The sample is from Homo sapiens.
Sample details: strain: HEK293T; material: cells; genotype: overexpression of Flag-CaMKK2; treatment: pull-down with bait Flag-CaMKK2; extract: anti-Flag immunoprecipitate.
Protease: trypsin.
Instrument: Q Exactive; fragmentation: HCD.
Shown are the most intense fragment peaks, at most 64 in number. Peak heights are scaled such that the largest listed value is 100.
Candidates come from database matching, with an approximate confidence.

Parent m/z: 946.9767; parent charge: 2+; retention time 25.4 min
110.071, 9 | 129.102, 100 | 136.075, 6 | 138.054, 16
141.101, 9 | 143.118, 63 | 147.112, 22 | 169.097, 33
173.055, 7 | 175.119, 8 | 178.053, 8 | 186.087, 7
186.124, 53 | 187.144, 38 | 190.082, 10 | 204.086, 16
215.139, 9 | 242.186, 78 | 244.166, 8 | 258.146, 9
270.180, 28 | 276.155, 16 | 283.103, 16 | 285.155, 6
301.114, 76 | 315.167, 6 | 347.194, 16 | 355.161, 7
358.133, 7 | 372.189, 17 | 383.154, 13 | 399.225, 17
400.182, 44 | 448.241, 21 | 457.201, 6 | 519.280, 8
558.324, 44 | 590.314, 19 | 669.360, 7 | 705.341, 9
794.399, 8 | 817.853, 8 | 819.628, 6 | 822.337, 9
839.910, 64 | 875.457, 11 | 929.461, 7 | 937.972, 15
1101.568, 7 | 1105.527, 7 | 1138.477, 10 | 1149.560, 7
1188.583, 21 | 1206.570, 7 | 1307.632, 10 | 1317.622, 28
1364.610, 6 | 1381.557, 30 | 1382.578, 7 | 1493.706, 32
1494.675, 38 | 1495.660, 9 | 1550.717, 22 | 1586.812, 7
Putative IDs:
#1 TLKGE[+57.0215]TTTEAVDAATAEK (prob. 80%)
#2 TLK[+57.0215]GETTTEAVDAATAEK (prob. 10%)
Source protein: Immunoglobulin G-binding protein G (spg, P06654); Protein positions: 237-254; Taxon: Streptococcus sp.
Interpreted peaks (top candidate):
110.071, 9 = unknown | 129.102, 100 = y1-H2O | 136.075, 6 = unknown | 138.054, 16 = unknown
141.101, 9 = unknown | 143.118, 63 = unknown | 147.112, 22 = y1 | 169.097, 33 = unknown
173.055, 7 = unknown | 175.119, 8 = unknown | 178.053, 8 = unknown | 186.087, 7 = unknown
186.124, 53 = unknown | 187.144, 38 = a2 | 190.082, 10 = unknown | 204.086, 16 = unknown
215.139, 9 = b2 | 242.186, 78 = unknown | 244.166, 8 = unknown | 258.146, 9 = y2-H2O
270.180, 28 = unknown | 276.155, 16 = y2 | 283.103, 16 = unknown | 285.155, 6 = unknown
301.114, 76 = unknown | 315.167, 6 = internal AATA | 347.194, 16 = y3 | 355.161, 7 = unknown
358.133, 7 = unknown | 372.189, 17 = internal KGE[+57.0215] | 383.154, 13 = unknown | 399.225, 17 = unknown
400.182, 44 = unknown | 448.241, 21 = y4 | 457.201, 6 = unknown | 519.280, 8 = y5
558.324, 44 = unknown | 590.314, 19 = y6 | 669.360, 7 = b6-H2O | 705.341, 9 = y7
794.399, 8 = unknown | 817.853, 8 = unknown | 819.628, 6 = unknown | 822.337, 9 = unknown
839.910, 64 = y16 2+ | 875.457, 11 = unknown | 929.461, 7 = unknown | 937.972, 15 = parent-H2O 2+
1101.568, 7 = unknown | 1105.527, 7 = y11 | 1138.477, 10 = unknown | 1149.560, 7 = unknown
1188.583, 21 = y12-H2O | 1206.570, 7 = unknown | 1307.632, 10 = y13 | 1317.622, 28 = unknown
1364.610, 6 = unknown | 1381.557, 30 = unknown | 1382.578, 7 = unknown | 1493.706, 32 = y14
1494.675, 38 = unknown | 1495.660, 9 = unknown | 1550.717, 22 = y15 | 1586.812, 7 = unknown